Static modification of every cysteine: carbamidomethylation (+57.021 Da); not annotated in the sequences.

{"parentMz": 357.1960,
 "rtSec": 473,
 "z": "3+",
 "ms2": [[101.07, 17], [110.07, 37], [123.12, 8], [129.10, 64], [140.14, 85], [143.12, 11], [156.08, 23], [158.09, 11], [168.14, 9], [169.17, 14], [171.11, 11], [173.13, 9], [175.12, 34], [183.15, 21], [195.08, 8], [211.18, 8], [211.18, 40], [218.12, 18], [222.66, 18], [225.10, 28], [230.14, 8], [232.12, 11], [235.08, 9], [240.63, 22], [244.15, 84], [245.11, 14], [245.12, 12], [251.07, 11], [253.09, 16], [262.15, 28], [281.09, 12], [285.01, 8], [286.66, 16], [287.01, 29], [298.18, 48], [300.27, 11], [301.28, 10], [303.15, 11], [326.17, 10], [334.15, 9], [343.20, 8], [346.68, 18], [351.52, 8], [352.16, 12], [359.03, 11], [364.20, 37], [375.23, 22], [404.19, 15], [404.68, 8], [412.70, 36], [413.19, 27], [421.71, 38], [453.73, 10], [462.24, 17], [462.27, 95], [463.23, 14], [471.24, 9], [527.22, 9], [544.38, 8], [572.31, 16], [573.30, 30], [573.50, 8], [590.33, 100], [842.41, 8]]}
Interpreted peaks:
175.12	y1 +R
262.15	y2 +S
375.23	y3 +L
462.27	y4 +S
590.33	y5 +Q
364.20	y6²⁺ +H
842.41	y7 +D
421.71	y7²⁺
471.24	y8²⁺ +V
343.20	b3 +KVD
240.63	b4²⁺ +H
158.09	y1-NH3
245.12	y2-NH3
572.31	y5-H2O
573.30	y5-NH3
286.66	y5-H2O²⁺
412.70	y7-H2O²⁺
413.19	y7-NH3²⁺
326.17	b3-NH3
463.23	b4-NH3
232.12	b4-NH3²⁺
351.52	prec-NH3³⁺
225.10	int(DH-CO)
253.09	int(DH)
352.16	int(VDH)
101.07	imm(Q)
110.07	imm(H)
Ranked matches: {"KVDHQSLSR": "99%"}
Formula: C44H76N16O15 | Monoisotopic mass: 1068.5676 Da | Mass error: -1.3 ppm | Share of listed intensity explained: 50% | Cleavages seen: 8 of 8 | Order not shown by the fragments: none

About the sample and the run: A palaeoproteomic workflow was tested on laboratory paint reconstructions (mock-ups with egg or animal glue binders and various pigments, sampled as large and small samples) and then applied to micro-samples from a 15th-century panel painting to identify proteinaceous binders and their species of origin. This run is the large sample from paint mock-up C. Conditions of this sample: material: paint reconstruction (mock-up). The digesting enzyme was trypsin. Fragment ions were generated by HCD.